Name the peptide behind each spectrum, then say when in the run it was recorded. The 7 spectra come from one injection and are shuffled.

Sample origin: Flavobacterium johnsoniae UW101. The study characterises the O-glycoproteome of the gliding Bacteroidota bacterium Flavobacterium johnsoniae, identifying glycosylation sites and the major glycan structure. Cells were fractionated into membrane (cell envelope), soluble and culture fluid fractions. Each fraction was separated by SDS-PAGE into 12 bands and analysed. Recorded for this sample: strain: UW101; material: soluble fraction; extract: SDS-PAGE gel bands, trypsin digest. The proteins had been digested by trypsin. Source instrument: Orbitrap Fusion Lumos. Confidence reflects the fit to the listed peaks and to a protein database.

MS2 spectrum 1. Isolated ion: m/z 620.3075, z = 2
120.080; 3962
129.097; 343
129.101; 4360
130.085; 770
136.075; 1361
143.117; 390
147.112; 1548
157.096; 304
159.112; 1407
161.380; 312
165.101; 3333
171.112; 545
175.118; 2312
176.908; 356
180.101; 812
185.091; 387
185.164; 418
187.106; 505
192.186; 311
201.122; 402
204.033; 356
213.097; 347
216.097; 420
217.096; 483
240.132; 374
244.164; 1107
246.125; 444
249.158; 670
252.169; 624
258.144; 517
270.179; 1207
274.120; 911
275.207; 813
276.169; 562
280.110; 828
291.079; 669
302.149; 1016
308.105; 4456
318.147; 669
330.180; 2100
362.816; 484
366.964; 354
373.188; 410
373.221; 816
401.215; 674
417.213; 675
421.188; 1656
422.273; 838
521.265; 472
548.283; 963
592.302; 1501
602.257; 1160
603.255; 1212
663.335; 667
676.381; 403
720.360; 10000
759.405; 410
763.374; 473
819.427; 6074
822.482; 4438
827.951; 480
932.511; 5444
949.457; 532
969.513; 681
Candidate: FC(cam)LVGAASTTGR (near certain, 99%)
Labelled peaks:
120.080; 3962 F immonium
129.097; 343 unknown
129.101; 4360 unknown
130.085; 770 unknown
136.075; 1361 unknown
143.117; 390 unknown
147.112; 1548 unknown
157.096; 304 unknown
159.112; 1407 unknown
161.380; 312 unknown
165.101; 3333 unknown
171.112; 545 unknown
175.118; 2312 y1
176.908; 356 unknown
180.101; 812 unknown
185.091; 387 unknown
185.164; 418 unknown
187.106; 505 unknown
192.186; 311 unknown
201.122; 402 unknown
204.033; 356 unknown
213.097; 347 unknown
216.097; 420 unknown
217.096; 483 unknown
240.132; 374 unknown
244.164; 1107 unknown
246.125; 444 internal C(cam)L-CO
249.158; 670 unknown
252.169; 624 unknown
258.144; 517 unknown
270.179; 1207 unknown
274.120; 911 internal C(cam)L
275.207; 813 unknown
276.169; 562 unknown
280.110; 828 a2
291.079; 669 unknown
302.149; 1016 unknown
308.105; 4456 b2
318.147; 669 unknown
330.180; 2100 unknown
362.816; 484 unknown
366.964; 354 unknown
373.188; 410 internal C(cam)LV
373.221; 816 unknown
401.215; 674 y9-H2O^2
417.213; 675 unknown
421.188; 1656 b3
422.273; 838 unknown
521.265; 472 y5
548.283; 963 unknown
592.302; 1501 y6
602.257; 1160 unknown
603.255; 1212 unknown
663.335; 667 y7
676.381; 403 unknown
720.360; 10000 y8
759.405; 410 unknown
763.374; 473 unknown
819.427; 6074 y9
822.482; 4438 unknown
827.951; 480 unknown
932.511; 5444 y10
949.457; 532 unknown
969.513; 681 unknown
Likely also present: VGIM(ox)PGFVFKK, charge 2, m/z 619.85; its peaks: y1 147.112, b2 157.096, b3 270.179, y2 275.207, b4 417.213, y3 422.273, y7 822.482, y8 969.513
Retention time: 30.3 min

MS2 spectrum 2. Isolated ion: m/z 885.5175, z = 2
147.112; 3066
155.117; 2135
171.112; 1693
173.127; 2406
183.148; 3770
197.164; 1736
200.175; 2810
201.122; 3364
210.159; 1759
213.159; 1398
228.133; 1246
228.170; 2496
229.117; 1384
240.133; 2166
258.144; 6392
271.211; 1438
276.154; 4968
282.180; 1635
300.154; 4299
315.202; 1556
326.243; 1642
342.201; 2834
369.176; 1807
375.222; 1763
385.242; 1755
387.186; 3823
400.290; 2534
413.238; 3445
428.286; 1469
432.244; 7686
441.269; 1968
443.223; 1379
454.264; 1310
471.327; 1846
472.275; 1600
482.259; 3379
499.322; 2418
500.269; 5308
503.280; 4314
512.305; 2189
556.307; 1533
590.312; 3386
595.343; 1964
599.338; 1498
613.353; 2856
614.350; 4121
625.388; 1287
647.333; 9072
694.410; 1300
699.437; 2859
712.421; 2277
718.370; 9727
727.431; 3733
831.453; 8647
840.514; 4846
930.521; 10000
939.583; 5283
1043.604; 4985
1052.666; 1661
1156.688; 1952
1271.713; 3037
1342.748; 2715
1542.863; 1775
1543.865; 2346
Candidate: KVSLADLIVLAGSAGVEK (near certain, 99%)
Labelled peaks:
147.112; 3066 y1
155.117; 2135 unknown
171.112; 1693 unknown
173.127; 2406 internal SL-CO
183.148; 3770 unknown
197.164; 1736 unknown
200.175; 2810 a2
201.122; 3364 internal SL
210.159; 1759 b2-H2O
213.159; 1398 internal IV
228.133; 1246 internal AGV
228.170; 2496 b2
229.117; 1384 internal DL
240.133; 2166 unknown
258.144; 6392 y2-H2O
271.211; 1438 unknown
276.154; 4968 y2
282.180; 1635 unknown
300.154; 4299 internal LAD
315.202; 1556 b3
326.243; 1642 internal LIV
342.201; 2834 internal DLI
369.176; 1807 unknown
375.222; 1763 y3
385.242; 1755 unknown
387.186; 3823 internal SLAD
400.290; 2534 a4
413.238; 3445 internal LADL
428.286; 1469 b4
432.244; 7686 y4
441.269; 1968 internal DLIV
443.223; 1379 unknown
454.264; 1310 unknown
471.327; 1846 a5
472.275; 1600 unknown
482.259; 3379 unknown
499.322; 2418 b5
500.269; 5308 unknown
503.280; 4314 y5
512.305; 2189 unknown
556.307; 1533 unknown
590.312; 3386 y6
595.343; 1964 unknown
599.338; 1498 unknown
613.353; 2856 unknown
614.350; 4121 b6
625.388; 1287 unknown
647.333; 9072 y7
694.410; 1300 unknown
699.437; 2859 a7
712.421; 2277 unknown
718.370; 9727 y8
727.431; 3733 b7
831.453; 8647 y9
840.514; 4846 b8
930.521; 10000 y10
939.583; 5283 b9
1043.604; 4985 y11
1052.666; 1661 b10
1156.688; 1952 y12
1271.713; 3037 y13
1342.748; 2715 y14
1542.863; 1775 y16
1543.865; 2346 y16 M+1
Retention time: 41.9 min

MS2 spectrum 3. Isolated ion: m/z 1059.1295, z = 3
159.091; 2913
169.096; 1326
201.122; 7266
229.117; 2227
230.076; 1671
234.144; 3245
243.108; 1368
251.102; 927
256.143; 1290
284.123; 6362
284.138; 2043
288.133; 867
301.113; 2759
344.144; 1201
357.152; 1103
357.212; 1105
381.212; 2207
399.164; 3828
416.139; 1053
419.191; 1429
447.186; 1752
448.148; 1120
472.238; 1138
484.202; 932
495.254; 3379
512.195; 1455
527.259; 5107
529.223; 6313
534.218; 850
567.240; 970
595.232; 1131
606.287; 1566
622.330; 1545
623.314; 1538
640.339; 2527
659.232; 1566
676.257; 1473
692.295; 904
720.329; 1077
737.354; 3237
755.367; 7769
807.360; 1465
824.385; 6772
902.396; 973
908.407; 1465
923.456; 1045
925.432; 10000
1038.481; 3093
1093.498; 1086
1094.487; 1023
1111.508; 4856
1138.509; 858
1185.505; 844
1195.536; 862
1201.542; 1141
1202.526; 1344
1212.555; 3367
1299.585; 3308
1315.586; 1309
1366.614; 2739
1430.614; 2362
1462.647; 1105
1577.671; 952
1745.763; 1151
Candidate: DIDNAM(ox)PWDKIDPADYSTWTSNQNFSK (near certain, 99%)
Labelled peaks:
159.091; 2913 W immonium
169.096; 1326 internal PA
201.122; 7266 a2
229.117; 2227 b2
230.076; 1671 internal DN
234.144; 3245 y2
243.108; 1368 internal NQ
251.102; 927 internal YS
256.143; 1290 internal PW-CO
284.123; 6362 internal DPA
284.138; 2043 internal PW
288.133; 867 internal TW
301.113; 2759 internal DNA
344.144; 1201 b3
357.152; 1103 internal NQN
357.212; 1105 internal DKI
381.212; 2207 y3
399.164; 3828 internal PWD
416.139; 1053 unknown
419.191; 1429 unknown
447.186; 1752 internal PADY
448.148; 1120 internal DNAM(ox)
472.238; 1138 internal DKID
484.202; 932 unknown
495.254; 3379 y4
512.195; 1455 b5-NH3
527.259; 5107 internal PWDK
529.223; 6313 b5
534.218; 850 internal PADYS
567.240; 970 unknown
595.232; 1131 unknown
606.287; 1566 y5-NH3
622.330; 1545 unknown
623.314; 1538 y5
640.339; 2527 internal PWDKI
659.232; 1566 b6-NH3
676.257; 1473 b6
692.295; 904 unknown
720.329; 1077 y6-NH3
737.354; 3237 y6
755.367; 7769 internal PWDKID
807.360; 1465 y7-NH3
824.385; 6772 y7
902.396; 973 unknown
908.407; 1465 y8-NH3
923.456; 1045 unknown
925.432; 10000 y8
1038.481; 3093 unknown
1093.498; 1086 y9-H2O
1094.487; 1023 y9-NH3
1111.508; 4856 y9
1138.509; 858 b10-CH4SO
1185.505; 844 unknown
1195.536; 862 y10-NH3
1201.542; 1141 unknown
1202.526; 1344 unknown
1212.555; 3367 y10
1299.585; 3308 y11
1315.586; 1309 b11
1366.614; 2739 b12-CH4SO
1430.614; 2362 b12
1462.647; 1105 y12
1577.671; 952 y13
1745.763; 1151 y15
Retention time: 40.9 min

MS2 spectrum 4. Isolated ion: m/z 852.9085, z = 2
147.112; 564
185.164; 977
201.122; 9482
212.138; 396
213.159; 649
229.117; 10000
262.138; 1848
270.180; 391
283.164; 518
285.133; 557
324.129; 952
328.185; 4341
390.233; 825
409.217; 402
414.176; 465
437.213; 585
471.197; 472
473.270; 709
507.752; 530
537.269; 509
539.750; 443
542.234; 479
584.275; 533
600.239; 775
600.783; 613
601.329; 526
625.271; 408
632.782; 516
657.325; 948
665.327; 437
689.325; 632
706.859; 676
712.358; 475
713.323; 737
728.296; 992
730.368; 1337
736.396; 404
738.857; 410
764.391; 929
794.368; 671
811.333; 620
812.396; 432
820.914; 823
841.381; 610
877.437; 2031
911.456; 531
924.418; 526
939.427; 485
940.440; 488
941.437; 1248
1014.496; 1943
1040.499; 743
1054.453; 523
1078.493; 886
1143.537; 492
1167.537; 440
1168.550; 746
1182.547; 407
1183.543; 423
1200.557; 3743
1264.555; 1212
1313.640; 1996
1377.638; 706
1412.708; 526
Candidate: DIVLGEHFEQM(ox)KDK (near certain, 99%)
Labelled peaks:
147.112; 564 y1
185.164; 977 internal IV-CO
201.122; 9482 a2
212.138; 396 unknown
213.159; 649 internal IV
229.117; 10000 b2
262.138; 1848 y2
270.180; 391 internal VLG
283.164; 518 unknown
285.133; 557 internal HF
324.129; 952 internal GEH
328.185; 4341 b3
390.233; 825 y3
409.217; 402 unknown
414.176; 465 internal EHF
437.213; 585 internal LGEH
471.197; 472 internal GEHF
473.270; 709 y4-CH4SO
507.752; 530 y8-CH4SO^2
537.269; 509 y4
539.750; 443 y8^2
542.234; 479 internal HFEQ
584.275; 533 unknown
600.239; 775 unknown
600.783; 613 y10-CH4SO^2
601.329; 526 y5-CH4SO
625.271; 408 unknown
632.782; 516 y10^2
657.325; 948 y11-CH4SO^2
665.327; 437 y5
689.325; 632 y11^2
706.859; 676 y12-CH4SO^2
712.358; 475 unknown
713.323; 737 unknown
728.296; 992 unknown
730.368; 1337 y6-CH4SO
736.396; 404 a7
738.857; 410 y12^2
764.391; 929 b7
794.368; 671 y6
811.333; 620 unknown
812.396; 432 unknown
820.914; 823 precursor-CH4SO^2
841.381; 610 unknown
877.437; 2031 y7-CH4SO
911.456; 531 b8
924.418; 526 unknown
939.427; 485 unknown
940.440; 488 unknown
941.437; 1248 y7
1014.496; 1943 y8-CH4SO
1040.499; 743 b9
1054.453; 523 unknown
1078.493; 886 y8
1143.537; 492 y9-CH4SO
1167.537; 440 unknown
1168.550; 746 b10
1182.547; 407 unknown
1183.543; 423 unknown
1200.557; 3743 y10-CH4SO
1264.555; 1212 y10
1313.640; 1996 y11-CH4SO
1377.638; 706 y11
1412.708; 526 y12-CH4SO
Retention time: 26.3 min

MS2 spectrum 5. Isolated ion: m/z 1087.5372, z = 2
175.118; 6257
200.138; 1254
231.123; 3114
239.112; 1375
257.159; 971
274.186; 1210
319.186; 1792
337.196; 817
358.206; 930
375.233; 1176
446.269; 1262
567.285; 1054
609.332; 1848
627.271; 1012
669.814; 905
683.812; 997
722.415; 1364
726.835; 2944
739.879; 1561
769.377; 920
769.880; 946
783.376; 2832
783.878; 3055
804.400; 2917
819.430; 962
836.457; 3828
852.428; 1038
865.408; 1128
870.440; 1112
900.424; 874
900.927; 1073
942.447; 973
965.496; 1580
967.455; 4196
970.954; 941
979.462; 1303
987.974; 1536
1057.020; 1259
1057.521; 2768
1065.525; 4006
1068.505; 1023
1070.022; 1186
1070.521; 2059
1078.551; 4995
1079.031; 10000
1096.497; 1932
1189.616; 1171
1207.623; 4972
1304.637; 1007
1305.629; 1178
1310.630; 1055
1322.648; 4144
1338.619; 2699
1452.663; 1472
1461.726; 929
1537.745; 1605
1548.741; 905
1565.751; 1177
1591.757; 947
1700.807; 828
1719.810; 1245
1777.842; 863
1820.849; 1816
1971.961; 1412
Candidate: AKHTEERDELENLYATVR (near certain, 99%)
Labelled peaks:
175.118; 6257 y1
200.138; 1254 b2
231.123; 3114 unknown
239.112; 1375 internal HT
257.159; 971 y2-NH3
274.186; 1210 y2
319.186; 1792 b3-H2O
337.196; 817 b3
358.206; 930 y3-NH3
375.233; 1176 y3
446.269; 1262 y4
567.285; 1054 b5
609.332; 1848 y5
627.271; 1012 unknown
669.814; 905 b11^2
683.812; 997 unknown
722.415; 1364 y6
726.835; 2944 b12^2
739.879; 1561 y12^2
769.377; 920 unknown
769.880; 946 unknown
783.376; 2832 b13^2
783.878; 3055 b13^2 M+1
804.400; 2917 y13^2
819.430; 962 y7-NH3
836.457; 3828 y7
852.428; 1038 b7
865.408; 1128 unknown
870.440; 1112 unknown
900.424; 874 b15^2
900.927; 1073 b15^2 M+1
942.447; 973 unknown
965.496; 1580 y8
967.455; 4196 b8
970.954; 941 unknown
979.462; 1303 y16-NH3^2
987.974; 1536 y16^2
1057.020; 1259 unknown
1057.521; 2768 unknown
1065.525; 4006 unknown
1068.505; 1023 a9
1070.022; 1186 unknown
1070.521; 2059 unknown
1078.551; 4995 unknown
1079.031; 10000 precursor-NH3^2
1096.497; 1932 b9
1189.616; 1171 y10-H2O
1207.623; 4972 y10
1304.637; 1007 y11-H2O
1305.629; 1178 y11-NH3
1310.630; 1055 a11
1322.648; 4144 y11
1338.619; 2699 b11
1452.663; 1472 b12
1461.726; 929 y12-NH3
1537.745; 1605 a13
1548.741; 905 unknown
1565.751; 1177 b13
1591.757; 947 unknown
1700.807; 828 unknown
1719.810; 1245 y14-NH3
1777.842; 863 unknown
1820.849; 1816 y15-NH3
1971.961; 1412 unknown
Retention time: 27.8 min

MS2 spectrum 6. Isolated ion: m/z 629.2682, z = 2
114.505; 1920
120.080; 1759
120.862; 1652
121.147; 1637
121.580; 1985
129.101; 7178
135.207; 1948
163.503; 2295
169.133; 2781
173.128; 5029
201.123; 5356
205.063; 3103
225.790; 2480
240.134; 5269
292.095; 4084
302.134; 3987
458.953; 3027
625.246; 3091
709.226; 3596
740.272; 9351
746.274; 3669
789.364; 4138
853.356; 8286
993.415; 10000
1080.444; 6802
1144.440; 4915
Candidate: ISGM(ox)IDESM(ox)DK (near certain, 99%)
Labelled peaks:
114.505; 1920 unknown
120.080; 1759 unknown
120.862; 1652 unknown
121.147; 1637 unknown
121.580; 1985 unknown
129.101; 7178 y1-H2O
135.207; 1948 unknown
163.503; 2295 unknown
169.133; 2781 unknown
173.128; 5029 a2
201.123; 5356 b2
205.063; 3103 unknown
225.790; 2480 unknown
240.134; 5269 b3-H2O
292.095; 4084 internal SGM(ox)
302.134; 3987 unknown
458.953; 3027 unknown
625.246; 3091 y5
709.226; 3596 unknown
740.272; 9351 y6
746.274; 3669 unknown
789.364; 4138 unknown
853.356; 8286 y7
993.415; 10000 y9-CH4SO
1080.444; 6802 y10-CH4SO
1144.440; 4915 y10
Retention time: 21.6 min

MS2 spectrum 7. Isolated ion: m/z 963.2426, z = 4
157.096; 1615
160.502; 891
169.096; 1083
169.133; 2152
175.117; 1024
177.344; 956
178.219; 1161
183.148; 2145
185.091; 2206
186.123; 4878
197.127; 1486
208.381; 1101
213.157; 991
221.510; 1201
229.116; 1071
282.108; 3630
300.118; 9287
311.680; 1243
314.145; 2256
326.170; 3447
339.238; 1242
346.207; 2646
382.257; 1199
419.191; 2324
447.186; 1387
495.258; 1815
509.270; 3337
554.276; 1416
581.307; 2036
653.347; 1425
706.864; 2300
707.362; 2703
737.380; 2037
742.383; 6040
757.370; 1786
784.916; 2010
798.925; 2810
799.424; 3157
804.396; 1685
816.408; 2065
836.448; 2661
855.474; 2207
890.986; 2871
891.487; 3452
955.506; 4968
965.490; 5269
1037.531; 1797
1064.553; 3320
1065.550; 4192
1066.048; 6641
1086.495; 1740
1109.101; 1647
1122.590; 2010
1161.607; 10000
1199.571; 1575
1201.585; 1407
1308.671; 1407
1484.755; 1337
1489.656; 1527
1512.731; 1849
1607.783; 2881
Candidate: VLGKPGEHNTEIHAILAEYGLPSDFPVEVEVYAQK (near certain, 99%)
Labelled peaks:
157.096; 1615 internal PS-CO
160.502; 891 unknown
169.096; 1083 unknown
169.133; 2152 internal PV-CO
175.117; 1024 unknown
177.344; 956 unknown
178.219; 1161 unknown
183.148; 2145 unknown
185.091; 2206 internal PS
186.123; 4878 internal GK
197.127; 1486 internal PV
208.381; 1101 unknown
213.157; 991 b2
221.510; 1201 unknown
229.116; 1071 internal VE
282.108; 3630 internal PSD-H2O
300.118; 9287 internal PSD
311.680; 1243 unknown
314.145; 2256 unknown
326.170; 3447 internal PVE
339.238; 1242 unknown
346.207; 2646 y3
382.257; 1199 unknown
419.191; 2324 unknown
447.186; 1387 internal PSDF
495.258; 1815 b14^3
509.270; 3337 y4
554.276; 1416 internal PVEVE
581.307; 2036 y10^2
653.347; 1425 internal PVEVEV
706.864; 2300 b13^2
707.362; 2703 b13^2 M+1
737.380; 2037 y6
742.383; 6040 b14^2
757.370; 1786 unknown
784.916; 2010 unknown
798.925; 2810 b15^2
799.424; 3157 b15^2 M+1
804.396; 1685 y14^2
816.408; 2065 unknown
836.448; 2661 y7
855.474; 2207 b16^2
890.986; 2871 b17^2
891.487; 3452 b17^2 M+1
955.506; 4968 b18^2
965.490; 5269 y8
1037.531; 1797 unknown
1064.553; 3320 y9
1065.550; 4192 b20^2
1066.048; 6641 b20^2 M+1
1086.495; 1740 unknown
1109.101; 1647 unknown
1122.590; 2010 unknown
1161.607; 10000 y10
1199.571; 1575 unknown
1201.585; 1407 unknown
1308.671; 1407 y11
1484.755; 1337 unknown
1489.656; 1527 unknown
1512.731; 1849 unknown
1607.783; 2881 y14
Retention time: 40.9 min